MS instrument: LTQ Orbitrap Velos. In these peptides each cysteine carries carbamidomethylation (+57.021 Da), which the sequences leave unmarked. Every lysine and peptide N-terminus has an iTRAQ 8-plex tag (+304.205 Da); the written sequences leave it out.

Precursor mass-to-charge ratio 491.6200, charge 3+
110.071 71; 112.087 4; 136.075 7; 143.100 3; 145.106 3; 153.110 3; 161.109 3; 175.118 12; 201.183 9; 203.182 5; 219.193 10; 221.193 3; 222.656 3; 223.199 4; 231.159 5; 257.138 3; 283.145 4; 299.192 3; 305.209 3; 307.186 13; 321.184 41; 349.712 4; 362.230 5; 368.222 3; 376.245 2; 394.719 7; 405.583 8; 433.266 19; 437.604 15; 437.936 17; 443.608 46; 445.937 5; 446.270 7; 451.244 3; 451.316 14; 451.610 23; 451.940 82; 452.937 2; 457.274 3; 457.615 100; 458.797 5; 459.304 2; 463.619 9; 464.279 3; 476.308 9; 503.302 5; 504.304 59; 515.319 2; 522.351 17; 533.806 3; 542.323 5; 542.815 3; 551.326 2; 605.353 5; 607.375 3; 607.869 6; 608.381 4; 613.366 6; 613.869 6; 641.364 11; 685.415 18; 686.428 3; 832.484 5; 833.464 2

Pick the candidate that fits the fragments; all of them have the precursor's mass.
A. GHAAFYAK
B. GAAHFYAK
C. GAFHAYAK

Select B (GAAHFYAK). Matched b and y ions stand at 8 for A, 10 for B and 6 for C.

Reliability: 0.99
Assignments: {"451.316": "y1", "522.351": "y2", "685.415": "y3", "832.484": "y4", "362.230": "b1", "433.266": "b2", "504.304": "b3", "641.364": "b4", "321.184": "b4²⁺", "394.719": "b5²⁺", "476.308": "a3", "613.366": "a4", "110.071": "Imm-H", "136.075": "Imm-Y", "305.209": "tag ion", "686.428": "y3 13C"}